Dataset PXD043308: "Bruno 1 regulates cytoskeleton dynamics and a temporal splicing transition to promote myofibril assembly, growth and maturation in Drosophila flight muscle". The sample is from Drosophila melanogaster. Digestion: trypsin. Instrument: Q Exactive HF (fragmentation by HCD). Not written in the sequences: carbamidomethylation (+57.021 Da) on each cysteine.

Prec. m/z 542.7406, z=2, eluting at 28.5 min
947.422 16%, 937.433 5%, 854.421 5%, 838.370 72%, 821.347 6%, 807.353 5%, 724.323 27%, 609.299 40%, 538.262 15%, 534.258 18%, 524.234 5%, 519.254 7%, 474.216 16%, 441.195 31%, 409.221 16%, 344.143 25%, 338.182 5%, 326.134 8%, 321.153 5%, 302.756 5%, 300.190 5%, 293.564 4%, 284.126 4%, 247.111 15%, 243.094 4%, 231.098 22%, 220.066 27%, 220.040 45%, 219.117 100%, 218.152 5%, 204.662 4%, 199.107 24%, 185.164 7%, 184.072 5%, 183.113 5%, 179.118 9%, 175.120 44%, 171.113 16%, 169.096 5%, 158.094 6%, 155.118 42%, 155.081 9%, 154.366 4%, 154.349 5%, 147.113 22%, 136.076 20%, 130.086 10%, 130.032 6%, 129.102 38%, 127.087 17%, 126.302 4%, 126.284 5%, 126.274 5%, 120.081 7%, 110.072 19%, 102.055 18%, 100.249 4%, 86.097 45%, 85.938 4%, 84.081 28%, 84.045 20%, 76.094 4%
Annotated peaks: 175.120 -> y1, 338.182 -> y2, 409.221 -> y3, 538.262 -> y4, 609.299 -> y5, 724.323 -> y6, 838.370 -> y7, 937.433 -> y8, 247.111 -> b2, 158.094 -> y1-NH3, 321.153 -> y2-NH3, 821.347 -> y7-NH3, 183.113 -> b2-CH4SO, 219.117 -> a2, 84.045 -> immonium E-H2O, 102.055 -> immonium E, 136.076 -> immonium Y
Candidate: M[Oxidation]VNDAEAYR (confidence 99%)
Modifications: oxidation on M1
Calculated mass: 1083.4655 Da
Bonds covered: 8 of 8
Order not shown by the fragments: none